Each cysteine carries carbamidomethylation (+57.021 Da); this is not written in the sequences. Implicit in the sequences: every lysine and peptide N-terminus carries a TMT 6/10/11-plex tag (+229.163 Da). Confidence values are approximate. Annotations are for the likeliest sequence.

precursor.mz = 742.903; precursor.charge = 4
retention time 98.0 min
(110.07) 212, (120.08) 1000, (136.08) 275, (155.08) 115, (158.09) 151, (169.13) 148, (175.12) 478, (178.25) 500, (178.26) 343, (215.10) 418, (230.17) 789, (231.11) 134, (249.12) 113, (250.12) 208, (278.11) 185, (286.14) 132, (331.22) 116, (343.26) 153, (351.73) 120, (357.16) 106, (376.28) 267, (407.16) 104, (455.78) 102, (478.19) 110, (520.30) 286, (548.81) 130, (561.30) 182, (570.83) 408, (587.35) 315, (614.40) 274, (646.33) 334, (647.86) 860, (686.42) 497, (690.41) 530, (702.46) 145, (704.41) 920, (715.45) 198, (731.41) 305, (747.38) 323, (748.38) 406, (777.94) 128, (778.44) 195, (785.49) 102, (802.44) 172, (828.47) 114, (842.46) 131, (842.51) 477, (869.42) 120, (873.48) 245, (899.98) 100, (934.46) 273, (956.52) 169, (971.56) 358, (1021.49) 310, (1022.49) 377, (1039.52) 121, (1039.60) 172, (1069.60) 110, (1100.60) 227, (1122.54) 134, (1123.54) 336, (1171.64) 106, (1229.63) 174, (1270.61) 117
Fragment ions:
ion	m/z
Imm-H	110.07
Imm-F	120.08
internal-PG	155.08
y(1)-NH3	158.09
y(1)	175.12
intact tag	230.17
internal-EGV	286.14
b(2)++	351.73
b(4)++	455.78
b(5)++	520.30
b(6)++	570.83
y(5)	587.35
b(8)++	647.86
y(6)	686.42
b(2)	702.46
b(9)++	704.41
b(10)++	777.94
b(10)++ isotope	778.44
y(7)	785.49
b(11)++	842.46
y(8)	842.51
y(9)	971.56
b(5)	1039.60
y(10)	1100.60
y(11)	1171.64
First choice: KDHAETPGIFENAEEGVVGEIIR [very strong, 99%]
PTMs: only the fixed ones | Theoretical neutral mass: 2967.5707 Da | Explained intensity: 49% | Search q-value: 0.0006 | Taxon: Desulfitobacterium hafniense | Precursor neutral mass: 2967.583 Da | Residues the ladder does not order: K1-D2, H3-A4, P7-G8, G19-I22

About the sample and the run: The sample derives from Desulfitobacterium hafniense DCB-2. Sample details: strain: DCB-2; material: cells; extract: OFF-Gel peptide fraction; fraction: 02. The protease here was trypsin. Acquisition details: instrument Orbitrap Fusion Lumos, fragmentation HCD.